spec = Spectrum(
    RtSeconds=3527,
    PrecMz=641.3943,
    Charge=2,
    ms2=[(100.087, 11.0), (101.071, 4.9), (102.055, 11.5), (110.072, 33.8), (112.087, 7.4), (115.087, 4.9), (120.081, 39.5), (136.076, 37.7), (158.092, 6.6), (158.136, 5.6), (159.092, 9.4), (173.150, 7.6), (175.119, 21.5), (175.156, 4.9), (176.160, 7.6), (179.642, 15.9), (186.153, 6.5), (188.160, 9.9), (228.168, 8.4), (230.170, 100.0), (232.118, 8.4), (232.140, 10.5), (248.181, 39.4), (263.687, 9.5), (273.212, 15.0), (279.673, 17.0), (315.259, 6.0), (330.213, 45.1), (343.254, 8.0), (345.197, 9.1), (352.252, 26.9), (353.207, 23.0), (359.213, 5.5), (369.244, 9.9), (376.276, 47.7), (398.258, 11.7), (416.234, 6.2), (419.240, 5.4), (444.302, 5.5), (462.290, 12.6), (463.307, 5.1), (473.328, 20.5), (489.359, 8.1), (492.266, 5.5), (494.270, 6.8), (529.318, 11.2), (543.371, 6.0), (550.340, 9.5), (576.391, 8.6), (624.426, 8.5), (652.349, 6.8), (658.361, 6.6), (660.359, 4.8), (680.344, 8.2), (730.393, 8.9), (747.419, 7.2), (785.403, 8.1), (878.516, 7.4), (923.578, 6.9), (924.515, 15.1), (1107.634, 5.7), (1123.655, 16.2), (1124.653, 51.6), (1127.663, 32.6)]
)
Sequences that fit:
1. (+229.16)-EGLELLK(+229.16) with a sodium ion in place of a proton (+21.982 Da) (unlocalised) (0.40)
Measured neutral mass: 1280.774 Da
Marked peaks: 376.276 y1, 489.359 y2, 923.578 y6, 462.290 y6++, 359.213 b1, 416.234 b2, 529.318 b3, 680.344 b4, 652.349 a4, 102.055 E immonium, 230.170 whole tag

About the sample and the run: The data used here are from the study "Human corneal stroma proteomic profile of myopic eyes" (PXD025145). Species sampled: Homo sapiens. Sample conditions: run type: fraction series; material: corneal stroma tissue (surgical lenticule); clinical group: myopia; tmt channels: low myopia (3 pools) and high myopia (3 pools); fraction: fraction 8. The proteins were cleaved with trypsin. Acquisition details: instrument Q Exactive, fragmentation HCD.